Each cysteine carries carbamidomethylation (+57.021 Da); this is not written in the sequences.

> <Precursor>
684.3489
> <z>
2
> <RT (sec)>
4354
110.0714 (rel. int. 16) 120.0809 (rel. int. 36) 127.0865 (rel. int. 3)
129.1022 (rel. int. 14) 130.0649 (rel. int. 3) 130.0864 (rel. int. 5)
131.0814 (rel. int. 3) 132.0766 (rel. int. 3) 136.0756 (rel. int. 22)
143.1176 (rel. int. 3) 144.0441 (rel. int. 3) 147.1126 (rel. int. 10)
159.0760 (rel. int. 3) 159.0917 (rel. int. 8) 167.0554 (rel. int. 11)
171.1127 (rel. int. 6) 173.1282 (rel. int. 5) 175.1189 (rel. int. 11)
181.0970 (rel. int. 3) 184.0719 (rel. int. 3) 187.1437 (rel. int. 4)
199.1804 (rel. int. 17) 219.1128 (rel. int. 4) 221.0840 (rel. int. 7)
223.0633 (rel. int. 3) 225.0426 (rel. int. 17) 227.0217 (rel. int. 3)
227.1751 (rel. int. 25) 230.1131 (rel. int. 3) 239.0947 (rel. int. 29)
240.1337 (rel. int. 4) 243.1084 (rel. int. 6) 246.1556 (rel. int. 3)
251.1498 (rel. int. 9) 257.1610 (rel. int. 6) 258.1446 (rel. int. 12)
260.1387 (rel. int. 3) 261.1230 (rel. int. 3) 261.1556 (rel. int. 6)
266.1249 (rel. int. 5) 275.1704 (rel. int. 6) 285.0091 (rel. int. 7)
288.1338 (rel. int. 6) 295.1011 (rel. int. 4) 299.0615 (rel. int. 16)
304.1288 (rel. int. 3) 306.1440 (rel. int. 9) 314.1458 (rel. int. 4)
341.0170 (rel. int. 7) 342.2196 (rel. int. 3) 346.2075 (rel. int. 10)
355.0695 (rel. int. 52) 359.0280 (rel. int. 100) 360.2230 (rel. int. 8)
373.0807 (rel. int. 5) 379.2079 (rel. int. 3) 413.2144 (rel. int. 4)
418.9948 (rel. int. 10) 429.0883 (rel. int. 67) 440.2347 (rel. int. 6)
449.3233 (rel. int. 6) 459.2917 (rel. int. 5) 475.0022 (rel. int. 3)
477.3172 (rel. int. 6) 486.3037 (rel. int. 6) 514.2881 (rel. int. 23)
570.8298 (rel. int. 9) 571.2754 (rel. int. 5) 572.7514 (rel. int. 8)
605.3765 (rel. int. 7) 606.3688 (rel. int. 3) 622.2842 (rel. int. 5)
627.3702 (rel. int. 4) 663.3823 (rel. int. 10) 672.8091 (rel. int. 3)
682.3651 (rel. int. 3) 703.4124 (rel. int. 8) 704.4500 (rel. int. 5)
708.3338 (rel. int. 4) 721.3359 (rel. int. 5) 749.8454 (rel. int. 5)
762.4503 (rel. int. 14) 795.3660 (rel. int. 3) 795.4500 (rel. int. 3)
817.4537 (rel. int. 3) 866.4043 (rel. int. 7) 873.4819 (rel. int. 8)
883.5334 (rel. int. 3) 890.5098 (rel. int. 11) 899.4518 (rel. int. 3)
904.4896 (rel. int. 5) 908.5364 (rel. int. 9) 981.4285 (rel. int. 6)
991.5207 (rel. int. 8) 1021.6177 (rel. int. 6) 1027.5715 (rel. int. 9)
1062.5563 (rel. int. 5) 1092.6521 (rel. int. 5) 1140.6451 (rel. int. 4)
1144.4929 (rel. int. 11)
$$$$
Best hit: SAFASSNPFVVGGK (prob. 90%)
Monoisotopic mass: 1366.6881 Da
Precursor error: -3.6 ppm
Backbone bonds with an ion: 10 of 13
Source protein: Ran-binding protein RANBP1 and related RanBD domain proteins (A0A0F7SS73)
Species: Phaffia rhodozyma
Observed mass: 1366.683 Da
Termini: one end was not made by the enzyme
Order taken from the database: S1-A2, P8-F9
Peaks accounted for: 120.0809 -> imm. F, 129.1022 -> y1-H2O, 147.1126 -> y1, 306.1440 -> b3, 360.2230 -> y4, 703.4124 -> y7, 991.5207 -> y10, 288.1338 -> b3-H2O, 261.1556 -> y3, 459.2917 -> y5, 130.0864 -> y1-NH3, 904.4896 -> y9, 1062.5563 -> y11, 159.0760 -> b2, 131.0814 -> a2, 817.4537 -> y8

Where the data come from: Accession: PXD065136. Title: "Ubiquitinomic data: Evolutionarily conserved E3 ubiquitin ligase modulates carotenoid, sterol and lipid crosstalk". Sampled organism(s): Phaffia rhodozyma. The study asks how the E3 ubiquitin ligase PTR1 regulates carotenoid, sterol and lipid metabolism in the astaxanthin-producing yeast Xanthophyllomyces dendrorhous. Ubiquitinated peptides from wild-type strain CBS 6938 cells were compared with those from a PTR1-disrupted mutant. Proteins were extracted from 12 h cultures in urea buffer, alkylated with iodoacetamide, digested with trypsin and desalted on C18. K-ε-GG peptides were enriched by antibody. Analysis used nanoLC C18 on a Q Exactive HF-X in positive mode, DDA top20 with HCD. Conditions of this sample: strain: CBS 6938; genotype: wild type; material: cells; time: 12 h culture; extract: K-ε-GG ubiquitin remnant peptide enrichment. Digested with trypsin. Peptides were fragmented with HCD and the spectra were recorded on Q Exactive HF-X.